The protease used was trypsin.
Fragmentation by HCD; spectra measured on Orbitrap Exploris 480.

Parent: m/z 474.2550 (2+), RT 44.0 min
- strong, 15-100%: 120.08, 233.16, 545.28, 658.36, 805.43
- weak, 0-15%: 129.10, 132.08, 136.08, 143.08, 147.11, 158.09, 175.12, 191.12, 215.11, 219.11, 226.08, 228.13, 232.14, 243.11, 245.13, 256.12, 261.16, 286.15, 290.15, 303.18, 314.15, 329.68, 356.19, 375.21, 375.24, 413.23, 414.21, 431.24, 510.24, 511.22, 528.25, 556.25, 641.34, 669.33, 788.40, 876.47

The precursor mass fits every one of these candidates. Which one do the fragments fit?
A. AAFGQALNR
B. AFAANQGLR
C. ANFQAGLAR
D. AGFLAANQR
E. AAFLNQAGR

Candidate E.

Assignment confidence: 0.99
Assigned peaks: 120.08 imm(F), 143.08 b2, 158.09 y1-NH3, 175.12 y1, 191.12 internal AF-CO, 215.11 y2-NH3, 219.11 internal AF, 228.13 internal LN, 232.14 y2, 233.16 internal FL-CO, 243.11 internal NQ, 261.16 internal FL, 286.15 y3-NH3, 290.15 b3, 303.18 y3, 314.15 internal NQA, 329.68 y6^2, 356.19 internal LNQ, 375.21 internal FLN, 413.23 y4-H2O, 414.21 y4-NH3, 431.24 y4, 528.25 y5-NH3, 545.28 y5, 641.34 y6-NH3, 658.36 y6, 788.40 y7-NH3, 805.43 y7, 876.47 y8